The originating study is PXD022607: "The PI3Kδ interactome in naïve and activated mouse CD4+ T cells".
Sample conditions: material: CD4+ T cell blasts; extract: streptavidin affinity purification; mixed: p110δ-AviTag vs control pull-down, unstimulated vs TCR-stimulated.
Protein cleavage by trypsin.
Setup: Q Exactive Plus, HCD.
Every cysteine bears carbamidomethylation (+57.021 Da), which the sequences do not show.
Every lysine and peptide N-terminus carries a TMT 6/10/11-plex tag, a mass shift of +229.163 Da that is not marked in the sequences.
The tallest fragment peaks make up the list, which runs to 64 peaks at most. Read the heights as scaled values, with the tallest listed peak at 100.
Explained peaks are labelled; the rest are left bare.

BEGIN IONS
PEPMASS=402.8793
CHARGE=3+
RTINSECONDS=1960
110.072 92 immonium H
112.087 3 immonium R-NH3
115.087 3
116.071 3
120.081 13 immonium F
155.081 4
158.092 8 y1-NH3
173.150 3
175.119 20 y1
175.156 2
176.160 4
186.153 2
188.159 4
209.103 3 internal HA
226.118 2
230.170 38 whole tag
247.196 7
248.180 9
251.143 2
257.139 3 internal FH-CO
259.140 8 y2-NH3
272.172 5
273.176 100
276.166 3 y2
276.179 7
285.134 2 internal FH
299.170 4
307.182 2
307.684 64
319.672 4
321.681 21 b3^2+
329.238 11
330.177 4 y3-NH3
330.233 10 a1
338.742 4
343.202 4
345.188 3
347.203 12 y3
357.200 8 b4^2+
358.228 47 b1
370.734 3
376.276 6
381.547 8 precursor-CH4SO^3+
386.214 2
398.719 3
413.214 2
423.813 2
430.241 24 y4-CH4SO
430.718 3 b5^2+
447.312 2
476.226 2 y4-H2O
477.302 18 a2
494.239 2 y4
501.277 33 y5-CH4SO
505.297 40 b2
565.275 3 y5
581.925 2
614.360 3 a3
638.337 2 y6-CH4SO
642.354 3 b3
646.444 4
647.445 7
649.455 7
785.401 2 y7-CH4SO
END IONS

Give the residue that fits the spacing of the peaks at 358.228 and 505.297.
The spacing comes out at 147.069. That corresponds to phenylalanine (F), residue mass 147.068.

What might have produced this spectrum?
1. QFHAM(ox)ATR	99%

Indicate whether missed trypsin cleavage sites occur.
It has none.

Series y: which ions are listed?
y1, y2, y3, y4 and y5.

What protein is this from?
Signal-induced proliferation-associated protein 1 (Sipa1, P46062), residues 518 to 525.

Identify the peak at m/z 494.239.
m/z 494.239 is due to y4, that is, the last 4 residues (MATR), charge 1+.